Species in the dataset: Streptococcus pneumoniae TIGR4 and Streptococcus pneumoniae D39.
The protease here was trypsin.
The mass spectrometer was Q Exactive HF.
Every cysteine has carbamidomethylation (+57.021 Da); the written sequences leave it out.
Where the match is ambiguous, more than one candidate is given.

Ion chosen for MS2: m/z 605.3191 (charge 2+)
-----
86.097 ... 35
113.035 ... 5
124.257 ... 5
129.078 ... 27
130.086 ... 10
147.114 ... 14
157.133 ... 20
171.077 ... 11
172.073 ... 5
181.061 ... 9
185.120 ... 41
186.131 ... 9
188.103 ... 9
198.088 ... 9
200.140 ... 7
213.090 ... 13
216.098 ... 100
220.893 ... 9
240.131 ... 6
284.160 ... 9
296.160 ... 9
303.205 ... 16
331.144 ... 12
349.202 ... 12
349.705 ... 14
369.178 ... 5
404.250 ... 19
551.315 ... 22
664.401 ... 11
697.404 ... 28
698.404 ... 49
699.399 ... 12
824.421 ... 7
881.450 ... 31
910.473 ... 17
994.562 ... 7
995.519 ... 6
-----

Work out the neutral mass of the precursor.
1208.624 Da. Working: subtract the proton mass 1.00728 from the m/z, then multiply by 2.

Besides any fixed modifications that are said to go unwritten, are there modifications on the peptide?
Nope.

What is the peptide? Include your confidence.
* TNIGCIFTGVK	near certain, 99%

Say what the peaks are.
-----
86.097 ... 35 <imm L/I>
113.035 ... 5 <none>
124.257 ... 5 <none>
129.078 ... 27 <none>
130.086 ... 10 <y1-NH3>
147.114 ... 14 <y1>
157.133 ... 20 <none>
171.077 ... 11 <none>
172.073 ... 5 <none>
181.061 ... 9 <none>
185.120 ... 41 <none>
186.131 ... 9 <none>
188.103 ... 9 <a2>
198.088 ... 9 <b2-H2O>
200.140 ... 7 <none>
213.090 ... 13 <none>
216.098 ... 100 <b2>
220.893 ... 9 <none>
240.131 ... 6 <none>
284.160 ... 9 <none>
296.160 ... 9 <none>
303.205 ... 16 <y3>
331.144 ... 12 <int IGC>
349.202 ... 12 <none>
349.705 ... 14 <none>
369.178 ... 5 <b4-NH3>
404.250 ... 19 <y4>
551.315 ... 22 <y5>
664.401 ... 11 <y6>
697.404 ... 28 <none>
698.404 ... 49 <none>
699.399 ... 12 <none>
824.421 ... 7 <y7>
881.450 ... 31 <y8>
910.473 ... 17 <none>
994.562 ... 7 <none>
995.519 ... 6 <none>
-----

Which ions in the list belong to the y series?
y1, y3, y4, y5, y6, y7 and y8.

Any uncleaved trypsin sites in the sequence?
None present.

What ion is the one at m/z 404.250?
The signal at m/z 404.250 is annotated y4: the last 4 residues (TGVK), charge 1+.